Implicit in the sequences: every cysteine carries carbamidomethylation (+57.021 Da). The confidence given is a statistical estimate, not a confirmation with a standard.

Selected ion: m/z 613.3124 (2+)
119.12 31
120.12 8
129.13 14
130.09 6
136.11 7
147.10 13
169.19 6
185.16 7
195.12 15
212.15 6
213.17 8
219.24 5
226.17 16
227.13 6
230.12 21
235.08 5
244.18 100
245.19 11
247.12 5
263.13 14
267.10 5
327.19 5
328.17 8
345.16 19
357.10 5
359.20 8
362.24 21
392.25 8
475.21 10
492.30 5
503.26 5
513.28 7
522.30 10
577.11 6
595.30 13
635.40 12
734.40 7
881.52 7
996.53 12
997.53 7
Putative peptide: TQDFVLYDPK
P(correct): 99%
Modified residues: none | Formula: C57H84N12O18 | Mass error: +6.2 ppm | Intensity explained: 63% | Bond coverage: 8 of 9 | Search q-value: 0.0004 | From protein: Endonuclease/exonuclease/phosphatase domain-containing protein (Tb09.160.2280, Q38FG5) | Location: 468-477 | Species: Trypanosoma brucei | Measured neutral mass: 1224.610 Da | Order taken from the database: T1-Q2
Assignments:
119.12 31 none
120.12 8 Imm-F
129.13 14 y1-H2O
130.09 6 none
136.11 7 Imm-Y
147.10 13 y1
169.19 6 none
185.16 7 none
195.12 15 none
212.15 6 b2-H2O
213.17 8 b2-NH3
219.24 5 none
226.17 16 y2-H2O
227.13 6 none
230.12 21 b2
235.08 5 none
244.18 100 y2
245.19 11 none
247.12 5 none
263.13 14 none
267.10 5 none
327.19 5 b3-H2O
328.17 8 b3-NH3
345.16 19 b3
357.10 5 none
359.20 8 y3
362.24 21 none
392.25 8 none
475.21 10 b4-NH3
492.30 5 b4
503.26 5 none
513.28 7 none
522.30 10 y4
577.11 6 none
595.30 13 none
635.40 12 y5
734.40 7 y6
881.52 7 y7
996.53 12 y8
997.53 7 y8+i

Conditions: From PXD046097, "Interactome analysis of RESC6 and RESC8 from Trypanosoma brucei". The sample material stems from Trypanosoma brucei. Conditions of this sample: strain: procyclic form 29-13; material: mitochondrial extract; extract: streptavidin pulldown of biotinylated proteins; genotype: RESC8-TurboID, RESC14 RNAi. Digestion was done with trypsin. Spectra were recorded on Orbitrap Fusion Lumos using HCD fragmentation. Fragment masses are of low resolution, good to about 0.5 m/z.